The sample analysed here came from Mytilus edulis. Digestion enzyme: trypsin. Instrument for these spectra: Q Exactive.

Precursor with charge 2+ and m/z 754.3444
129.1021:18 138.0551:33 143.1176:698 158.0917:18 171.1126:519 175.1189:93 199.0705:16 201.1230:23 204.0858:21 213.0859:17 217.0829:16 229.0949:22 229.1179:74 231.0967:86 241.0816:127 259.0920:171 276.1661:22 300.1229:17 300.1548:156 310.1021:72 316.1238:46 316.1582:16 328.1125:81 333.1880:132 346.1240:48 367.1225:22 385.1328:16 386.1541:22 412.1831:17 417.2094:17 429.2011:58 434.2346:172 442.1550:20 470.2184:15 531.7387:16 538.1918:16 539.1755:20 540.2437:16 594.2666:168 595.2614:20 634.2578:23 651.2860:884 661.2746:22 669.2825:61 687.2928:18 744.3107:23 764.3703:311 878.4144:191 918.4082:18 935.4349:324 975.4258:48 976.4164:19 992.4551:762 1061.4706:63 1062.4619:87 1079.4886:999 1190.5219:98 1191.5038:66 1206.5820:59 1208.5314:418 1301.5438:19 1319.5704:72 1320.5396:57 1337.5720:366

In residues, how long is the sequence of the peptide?
Its length is 15 residues.

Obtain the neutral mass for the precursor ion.
It is 1506.674 Da, since (m/z − 1.00728) × 2 gives that value.

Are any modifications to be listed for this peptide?
Yes, the peptide is modified: carbamidomethylation on C11.

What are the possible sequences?
AVEESGGNLGC(cam)TGTR, probability 0.99

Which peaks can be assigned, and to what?
a2 = 143.1176, y1-NH3 = 158.0917, b2 = 171.1126, y1 = 175.1189, internal ES-H2O = 199.0705, internal VE-CO = 201.1230, internal ES = 217.0829, internal GGN = 229.0949, internal VE = 229.1179, internal EE-CO = 231.0967, internal EE-H2O = 241.0816, internal EE = 259.0920, y2 = 276.1661, b3 = 300.1548, internal SGGN = 316.1238, y3-NH3 = 316.1582, internal EES-H2O = 328.1125, y3 = 333.1880, internal EES = 346.1240, y4-NH3 = 417.2094, b4 = 429.2011, y4 = 434.2346, y11-NH3++ = 531.7387, y11++ = 540.2437, y5 = 594.2666, y6-NH3 = 634.2578, y6 = 651.2860, b8 = 744.3107, y7 = 764.3703, y8 = 878.4144, y9-NH3 = 918.4082, y9 = 935.4349, y10-NH3 = 975.4258, y10 = 992.4551, y11-H2O = 1061.4706, y11-NH3 = 1062.4619, y11 = 1079.4886, y12-H2O = 1190.5219, y12-NH3 = 1191.5038, y12 = 1208.5314, y13-H2O = 1319.5704, y13-NH3 = 1320.5396, y13 = 1337.5720

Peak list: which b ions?
b2, b3, b4 and b8.